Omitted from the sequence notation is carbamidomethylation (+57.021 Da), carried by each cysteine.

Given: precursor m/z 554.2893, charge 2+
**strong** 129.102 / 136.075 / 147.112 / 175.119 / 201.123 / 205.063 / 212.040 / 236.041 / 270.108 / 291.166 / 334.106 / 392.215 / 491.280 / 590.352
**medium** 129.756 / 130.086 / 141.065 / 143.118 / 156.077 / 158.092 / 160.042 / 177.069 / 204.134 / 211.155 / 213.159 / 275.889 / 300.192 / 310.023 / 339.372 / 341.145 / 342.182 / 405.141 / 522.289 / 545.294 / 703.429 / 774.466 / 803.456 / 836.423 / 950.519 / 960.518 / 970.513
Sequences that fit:
1. M(ox)GEAIVVTSGK 99%
Formula: C46H82N12O17S
Monoisotopic mass: 1106.5642 Da
Intensity explained: 70%
Bond coverage: 10 of 10
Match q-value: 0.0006
Precursor neutral mass: 1106.564 Da
Matched peaks: 147.11 -> y1, 204.13 -> y2, 291.17 -> y3, 392.22 -> y4, 491.28 -> y5, 590.35 -> y6, 703.43 -> y7, 774.47 -> y8, 960.52 -> y10, 205.06 -> b2, 334.11 -> b3, 405.14 -> b4, 129.10 -> y1-H2O, 130.09 -> y1-NH3, 141.07 -> b2-CH4SO, 270.11 -> b3-CH4SO, 341.15 -> b4-CH4SO, 177.07 -> a2, 522.29 -> precursor-CH4SO++, 545.29 -> precursor-H2O++, 201.12 -> int(VT), 213.16 -> int(IV), 300.19 -> int(VVT)

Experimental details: Experimental condition: organism: Clostridium kluyveri-dominated enrichment culture; material: cell pellet; medium: mineral medium. Proteins were cut into peptides with trypsin. Fragmentation was carried out by HCD, with Q Exactive as the instrument.